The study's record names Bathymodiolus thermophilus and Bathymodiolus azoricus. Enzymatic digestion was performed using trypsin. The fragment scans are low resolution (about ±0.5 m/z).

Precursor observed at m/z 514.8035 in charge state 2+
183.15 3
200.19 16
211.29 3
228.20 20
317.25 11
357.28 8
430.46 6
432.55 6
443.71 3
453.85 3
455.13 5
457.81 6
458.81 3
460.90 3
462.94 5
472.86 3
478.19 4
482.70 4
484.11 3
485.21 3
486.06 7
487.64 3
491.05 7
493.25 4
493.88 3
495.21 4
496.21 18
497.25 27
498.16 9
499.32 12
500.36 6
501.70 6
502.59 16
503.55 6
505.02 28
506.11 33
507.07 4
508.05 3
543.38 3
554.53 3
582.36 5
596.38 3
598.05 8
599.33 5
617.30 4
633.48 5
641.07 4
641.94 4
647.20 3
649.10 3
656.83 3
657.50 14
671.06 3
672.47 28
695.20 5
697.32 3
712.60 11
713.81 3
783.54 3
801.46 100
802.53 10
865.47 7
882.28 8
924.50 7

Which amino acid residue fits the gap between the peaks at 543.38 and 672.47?
Gap of 129.09 observed, consistent with residue mass 129.04 for glutamate (E).

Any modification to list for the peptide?
No.

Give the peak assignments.
m/z 200.19: a2
m/z 211.29: b2-NH3
m/z 228.20: b2
m/z 317.25: y3
m/z 357.28: b3
m/z 430.46: y4
m/z 506.11: precursor-H2O++
m/z 543.38: y5
m/z 582.36: b5-NH3
m/z 599.33: b5
m/z 672.47: y6
m/z 712.60: b6
m/z 783.54: y7-H2O
m/z 801.46: y7
m/z 802.53: y7 M+1
m/z 865.47: b8-NH3
m/z 882.28: b8

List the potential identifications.
NLEELLGLK
Match confidence: confident
Runners-up: none close

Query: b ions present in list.
b2, b3, b5, b6 and b8.